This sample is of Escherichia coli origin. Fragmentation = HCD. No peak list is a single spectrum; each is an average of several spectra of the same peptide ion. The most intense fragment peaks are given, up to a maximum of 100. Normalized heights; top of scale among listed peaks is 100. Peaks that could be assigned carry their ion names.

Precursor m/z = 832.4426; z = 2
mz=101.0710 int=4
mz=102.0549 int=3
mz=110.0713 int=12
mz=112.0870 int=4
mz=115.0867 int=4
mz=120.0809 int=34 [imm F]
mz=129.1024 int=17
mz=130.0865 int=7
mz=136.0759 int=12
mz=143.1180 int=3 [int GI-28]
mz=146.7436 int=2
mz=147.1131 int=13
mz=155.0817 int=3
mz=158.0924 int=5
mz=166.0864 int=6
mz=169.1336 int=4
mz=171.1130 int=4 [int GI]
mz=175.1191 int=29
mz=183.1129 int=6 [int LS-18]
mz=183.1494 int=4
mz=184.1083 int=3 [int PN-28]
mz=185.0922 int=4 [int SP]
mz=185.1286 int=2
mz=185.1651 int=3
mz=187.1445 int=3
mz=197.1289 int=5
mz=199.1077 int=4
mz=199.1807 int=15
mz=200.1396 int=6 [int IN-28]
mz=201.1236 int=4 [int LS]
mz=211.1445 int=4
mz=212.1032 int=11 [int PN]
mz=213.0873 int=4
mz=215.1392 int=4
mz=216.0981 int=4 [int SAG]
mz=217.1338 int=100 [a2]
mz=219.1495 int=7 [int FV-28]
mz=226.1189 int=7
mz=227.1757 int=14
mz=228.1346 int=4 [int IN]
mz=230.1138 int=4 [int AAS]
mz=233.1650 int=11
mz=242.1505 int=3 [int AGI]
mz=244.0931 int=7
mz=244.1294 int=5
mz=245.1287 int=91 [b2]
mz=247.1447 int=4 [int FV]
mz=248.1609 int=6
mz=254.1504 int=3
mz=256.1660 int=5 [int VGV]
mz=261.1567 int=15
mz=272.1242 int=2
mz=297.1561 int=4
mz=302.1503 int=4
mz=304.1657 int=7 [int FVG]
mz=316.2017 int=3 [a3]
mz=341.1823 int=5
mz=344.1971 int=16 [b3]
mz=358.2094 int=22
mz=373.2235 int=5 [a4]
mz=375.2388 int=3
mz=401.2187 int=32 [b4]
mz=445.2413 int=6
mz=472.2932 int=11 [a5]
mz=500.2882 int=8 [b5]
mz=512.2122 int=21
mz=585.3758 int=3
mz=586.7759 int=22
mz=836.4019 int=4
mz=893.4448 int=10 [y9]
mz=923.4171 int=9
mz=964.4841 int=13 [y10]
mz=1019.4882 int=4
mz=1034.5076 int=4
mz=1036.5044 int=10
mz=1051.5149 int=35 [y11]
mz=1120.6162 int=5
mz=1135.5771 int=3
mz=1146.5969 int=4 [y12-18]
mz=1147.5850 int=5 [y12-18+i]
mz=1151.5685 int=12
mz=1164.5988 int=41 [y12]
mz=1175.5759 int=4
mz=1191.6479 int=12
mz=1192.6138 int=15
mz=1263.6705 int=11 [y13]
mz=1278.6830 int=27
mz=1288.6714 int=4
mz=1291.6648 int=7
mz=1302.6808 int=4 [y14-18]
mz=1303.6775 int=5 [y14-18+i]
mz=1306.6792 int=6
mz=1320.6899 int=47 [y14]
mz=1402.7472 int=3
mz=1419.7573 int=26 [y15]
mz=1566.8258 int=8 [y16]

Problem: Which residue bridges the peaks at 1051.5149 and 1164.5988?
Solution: The gap amounts to 113.0839; the matching residue is leucine or isoleucine (L/I) at residue mass 113.0841.

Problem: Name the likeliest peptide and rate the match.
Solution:
#1 PFVGVLSAGINAASPNK + a sodium ion in place of a proton (+21.982 Da) (site open), 99%